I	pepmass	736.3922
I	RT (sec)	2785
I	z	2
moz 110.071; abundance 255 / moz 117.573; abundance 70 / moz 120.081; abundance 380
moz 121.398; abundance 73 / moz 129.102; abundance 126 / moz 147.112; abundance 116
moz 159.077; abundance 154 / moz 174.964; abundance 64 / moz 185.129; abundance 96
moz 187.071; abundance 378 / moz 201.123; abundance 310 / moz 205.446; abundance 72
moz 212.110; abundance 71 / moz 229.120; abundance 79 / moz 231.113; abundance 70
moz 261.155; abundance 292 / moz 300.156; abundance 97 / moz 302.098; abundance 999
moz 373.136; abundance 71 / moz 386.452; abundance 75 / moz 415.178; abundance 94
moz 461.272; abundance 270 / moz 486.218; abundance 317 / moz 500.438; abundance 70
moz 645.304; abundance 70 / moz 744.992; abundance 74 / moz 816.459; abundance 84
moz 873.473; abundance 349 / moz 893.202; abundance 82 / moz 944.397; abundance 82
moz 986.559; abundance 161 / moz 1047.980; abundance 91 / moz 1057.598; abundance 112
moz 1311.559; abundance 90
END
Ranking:
  DADIALGNAGITVNK - uncertain, 50%
  DADLALGNAGITVNK - uncertain, 50%
Leucine and isoleucine cannot be told apart here.
Observed mass: 1470.770 Da
Matched peaks for the leading candidate: 129.102 = y1-H2O+ | 147.112 = y1+ | 159.077 = a2+ | 185.129 = int(IA) | 187.071 = b2+ | 201.123 = int(TV) | 229.120 = int(DI) | 261.155 = y2+ | 300.156 = int(ADI) | 302.098 = b3+ | 415.178 = b4+ | 461.272 = y4+ | 486.218 = b5+ | 816.459 = y8+ | 873.473 = y9+ | 986.559 = y10+ | 1057.598 = y11+

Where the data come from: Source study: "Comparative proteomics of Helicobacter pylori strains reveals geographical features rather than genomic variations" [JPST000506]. Experimental condition: organism: Helicobacter pylori. Protease for the digest: trypsin.